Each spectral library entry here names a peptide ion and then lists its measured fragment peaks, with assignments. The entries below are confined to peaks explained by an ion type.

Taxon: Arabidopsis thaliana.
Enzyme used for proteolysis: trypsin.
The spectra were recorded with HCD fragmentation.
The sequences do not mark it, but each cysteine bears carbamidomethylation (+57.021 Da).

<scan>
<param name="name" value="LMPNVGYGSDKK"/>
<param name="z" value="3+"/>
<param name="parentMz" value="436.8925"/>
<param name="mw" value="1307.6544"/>
<m_z>129.10 130.09 136.08 147.11 217.14 245.13 275.21 311.17 368.19 390.24 423.15 477.27 534.29 697.35 754.37 853.44 950.45 967.48</m_z>
<I>10000 2413 7691 2695 8475 1364 4427 1969 1076 1002 1139 1063 3347 1535 6539 2939 896 2395</I>
<ion>"y1-H2O" "y1-NH3" "immonium Y" "y1" "a2" "b2" "y2" "internal PNV" "internal PNVG" "y3" "internal YGSD" "y4" "y5" "y6" "y7" "y8" "y9-NH3" "y9"</ion>
</scan>
Confidence in the match: 99%